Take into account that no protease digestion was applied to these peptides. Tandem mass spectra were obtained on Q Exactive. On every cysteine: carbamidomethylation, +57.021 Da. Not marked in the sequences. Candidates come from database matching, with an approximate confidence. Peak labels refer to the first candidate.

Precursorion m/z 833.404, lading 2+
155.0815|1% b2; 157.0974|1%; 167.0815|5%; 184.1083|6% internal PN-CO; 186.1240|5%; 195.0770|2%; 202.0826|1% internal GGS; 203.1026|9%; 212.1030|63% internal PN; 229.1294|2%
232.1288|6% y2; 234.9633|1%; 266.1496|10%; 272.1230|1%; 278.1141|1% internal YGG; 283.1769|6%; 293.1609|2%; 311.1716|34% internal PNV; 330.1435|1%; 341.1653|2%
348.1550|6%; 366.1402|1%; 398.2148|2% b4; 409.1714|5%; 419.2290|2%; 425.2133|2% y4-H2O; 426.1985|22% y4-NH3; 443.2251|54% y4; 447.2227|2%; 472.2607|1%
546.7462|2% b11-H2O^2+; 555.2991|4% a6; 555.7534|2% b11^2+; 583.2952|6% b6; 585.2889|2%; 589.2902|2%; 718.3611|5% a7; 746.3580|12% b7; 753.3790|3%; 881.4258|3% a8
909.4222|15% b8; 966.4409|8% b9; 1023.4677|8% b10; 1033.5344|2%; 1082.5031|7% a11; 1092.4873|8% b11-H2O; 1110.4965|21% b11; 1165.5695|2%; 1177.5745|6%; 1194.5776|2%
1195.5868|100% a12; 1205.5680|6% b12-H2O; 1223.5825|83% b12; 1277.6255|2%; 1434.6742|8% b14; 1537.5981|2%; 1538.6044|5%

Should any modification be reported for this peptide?
No modification to report.

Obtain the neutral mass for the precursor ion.
Subtract 1.00728 from the m/z and multiply the result by 2: 1664.793 Da.

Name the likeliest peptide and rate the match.
GPSRGQYYGGSLPNVN
Confidence: firm
Competing matches: none

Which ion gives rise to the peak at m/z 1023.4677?
The identity of the m/z 1023.4677 peak is b10: the first 10 residues (GPSRGQYYGG), charge 1+.

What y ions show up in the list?
y2 and y4.

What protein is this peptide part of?
CREB-regulated transcription coactivator 1 (Crtc1, Q68ED7, Mus musculus), residues 54 to 69.

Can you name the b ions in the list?
b2, b4, b6, b7, b8, b9, b10, b11, b12 and b14.